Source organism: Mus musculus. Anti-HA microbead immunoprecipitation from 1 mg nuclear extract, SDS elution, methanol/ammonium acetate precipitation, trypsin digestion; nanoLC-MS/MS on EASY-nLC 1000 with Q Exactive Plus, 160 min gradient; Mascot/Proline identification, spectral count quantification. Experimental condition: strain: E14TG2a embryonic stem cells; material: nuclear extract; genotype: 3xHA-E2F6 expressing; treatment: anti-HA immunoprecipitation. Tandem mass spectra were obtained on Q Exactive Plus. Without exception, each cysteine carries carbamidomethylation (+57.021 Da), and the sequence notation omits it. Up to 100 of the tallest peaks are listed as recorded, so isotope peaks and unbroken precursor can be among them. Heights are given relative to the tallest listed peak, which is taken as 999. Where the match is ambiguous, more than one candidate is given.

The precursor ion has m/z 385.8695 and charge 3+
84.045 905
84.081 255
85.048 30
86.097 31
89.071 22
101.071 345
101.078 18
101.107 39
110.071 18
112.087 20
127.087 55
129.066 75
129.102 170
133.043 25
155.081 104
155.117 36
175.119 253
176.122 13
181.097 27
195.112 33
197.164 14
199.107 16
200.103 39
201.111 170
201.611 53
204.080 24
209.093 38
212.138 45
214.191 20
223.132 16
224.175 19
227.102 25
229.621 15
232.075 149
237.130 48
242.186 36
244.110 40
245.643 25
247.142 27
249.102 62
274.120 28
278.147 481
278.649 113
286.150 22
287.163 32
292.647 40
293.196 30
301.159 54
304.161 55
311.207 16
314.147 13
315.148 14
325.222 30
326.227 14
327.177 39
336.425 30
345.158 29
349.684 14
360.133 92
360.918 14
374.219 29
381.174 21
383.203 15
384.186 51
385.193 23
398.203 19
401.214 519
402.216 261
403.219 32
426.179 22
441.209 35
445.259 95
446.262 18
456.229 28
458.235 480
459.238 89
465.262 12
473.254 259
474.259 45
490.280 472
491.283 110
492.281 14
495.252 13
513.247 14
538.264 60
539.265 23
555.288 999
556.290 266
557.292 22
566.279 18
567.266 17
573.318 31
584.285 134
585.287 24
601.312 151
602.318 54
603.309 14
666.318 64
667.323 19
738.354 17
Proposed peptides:
  KICAQPGPER	very high, 99%
Chemical formula: C48H82N16O15S
Matched intensity: 83%
Backbone bonds with an ion: 7 of 9
Protein: Surfeit locus protein 6 (Surf6, P70279)
Location: 17-26
Identified fragments: E-H2O immonium 84.045 | K-NH3 immonium 84.081 | E-H2O immonium 13C 85.048 | L/I immonium 86.097 | Q immonium 101.071 | a1 101.107 | R-NH3 immonium 112.087 | internal PG-CO 127.087 | C(cam) immonium 133.043 | internal PG 155.081 | y1 175.119 | y1 13C 176.122 | internal PE-CO 199.107 | internal AQ 200.103 | y3++ 201.111 | y3++ 13C 201.611 | internal CA-CO 204.080 | internal PE-H2O 209.093 | a2 214.191 | b2-H2O 224.175 | internal PE 227.102 | y4++ 229.621 | internal CA 232.075 | b4++ 237.130 | b2 242.186 | internal IC 274.120 | y5++ 278.147 | y5++ 13C 278.649 | y2-H2O 286.150 | b5-NH3++ 292.647 | b5++ 301.159 | y2 304.161 | internal ICA 345.158 | b6++ 349.684 | internal CAQ 360.133 | a3 374.219 | internal PGPE 381.174 | y3-H2O 383.203 | y3-NH3 384.186 | y3-NH3 13C 385.193 | y3 401.214 | y3 13C 402.216 | y3 13C2 403.219 | y4-NH3 441.209 | a4 445.259 | a4 13C 446.262 | b4-NH3 456.229 | y4 458.235 | y4 13C 459.238 | b4 473.254 | b4 13C 474.259 | y5-NH3 538.264 | y5-NH3 13C 539.265 | y5 555.288 | y5 13C 556.290 | y5 13C2 557.292 | a5 573.318 | b5-NH3 584.285 | b5-NH3 13C 585.287 | b5 601.312 | b5 13C 602.318 | y6-NH3 666.318 | y6-NH3 13C 667.323 | b7-NH3 738.354